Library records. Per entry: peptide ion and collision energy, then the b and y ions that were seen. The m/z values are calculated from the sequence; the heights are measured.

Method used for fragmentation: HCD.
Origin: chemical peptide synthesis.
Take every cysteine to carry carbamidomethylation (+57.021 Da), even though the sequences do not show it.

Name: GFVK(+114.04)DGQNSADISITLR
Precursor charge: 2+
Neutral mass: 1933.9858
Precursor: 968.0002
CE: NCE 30
M/Z,Abund,ion
1389.697,100,y13+
1274.670,87,y12+
589.367,85,y5+
1089.590,69,y10+
975.547,61,y9+
702.451,58,y6+
389.251,57,y3+
816.421,45,y14++
817.478,42,y7+
205.097,34,b2+
888.515,30,y8+
546.303,28,b4+
175.119,25,y1+
661.330,20,b5+
304.166,17,b3+
502.335,17,y4+
865.955,15,y15++
1217.648,15,y11+
288.203,14,y2+
846.410,14,b7+
1631.835,14,y14+
718.352,4,b6+
939.489,4,y16++
1118.522,4,b10+
1233.549,4,b11+
1346.634,4,b12+
//

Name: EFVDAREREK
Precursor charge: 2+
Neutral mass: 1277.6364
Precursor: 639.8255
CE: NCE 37
M/Z,Abund,ion
394.722,100,y6++
566.773,48,b9++
277.118,29,b2+
502.251,26,b8++
575.304,25,y9++
432.257,8,y3+
561.299,8,y4+
452.236,6,y7++
847.394,5,b7+
147.113,3,y1+
501.770,3,y8++
718.352,3,b6+
903.464,3,y7+
//

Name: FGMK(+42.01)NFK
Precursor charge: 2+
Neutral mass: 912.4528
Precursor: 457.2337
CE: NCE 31
M/Z,Abund,ion
766.392,100,y6+
578.330,37,y4+
709.370,30,y5+
408.224,23,y3+
205.097,18,b2+
294.181,11,y2+
147.113,10,y1+
355.189,8,y5++
620.286,8,b5+
383.699,3,y6++
506.243,2,b4+
336.138,1,b3+
//